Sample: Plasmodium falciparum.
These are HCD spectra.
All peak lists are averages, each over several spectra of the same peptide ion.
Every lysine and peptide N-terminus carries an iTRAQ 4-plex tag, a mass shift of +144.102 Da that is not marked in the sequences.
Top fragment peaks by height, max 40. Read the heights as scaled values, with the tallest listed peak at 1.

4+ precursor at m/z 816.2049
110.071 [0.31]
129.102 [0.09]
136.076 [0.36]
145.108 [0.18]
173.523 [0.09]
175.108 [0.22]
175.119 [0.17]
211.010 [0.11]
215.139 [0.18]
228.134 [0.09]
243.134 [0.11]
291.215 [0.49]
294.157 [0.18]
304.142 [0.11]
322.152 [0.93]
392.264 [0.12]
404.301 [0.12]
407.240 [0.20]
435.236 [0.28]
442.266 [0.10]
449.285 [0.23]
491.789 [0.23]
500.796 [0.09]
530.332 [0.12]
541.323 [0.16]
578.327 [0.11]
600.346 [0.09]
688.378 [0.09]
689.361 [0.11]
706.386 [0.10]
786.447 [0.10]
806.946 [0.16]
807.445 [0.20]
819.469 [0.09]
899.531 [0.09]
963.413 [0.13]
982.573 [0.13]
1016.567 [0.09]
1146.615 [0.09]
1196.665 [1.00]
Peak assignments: 145.108 [cleaved tag]; 291.215 [y1]; 392.264 [y2]; 449.285 [y3]; 578.327 [y4]; 600.346 [b4]; 688.378 [y5-H2O]; 689.361 [y5-NH3]; 706.386 [y5]; 786.447 [b6]; 819.469 [y6]; 899.531 [b7]; 982.573 [b8-H2O]; 1016.567 [y15++]
Call: QIVDSVLTVMLENENKEVIIQEGTK
Confidence: 90%
Other candidates: none
Formula: C134[13C]9H245N34[15N]3O46S | Monoisotopic mass: 3260.7903 Da | Intensity explained: 26% | Backbone bonds with an ion: 10 of 24 | Order taken from the database: Q1-D4, S5-V6, T8-M10, L11-I19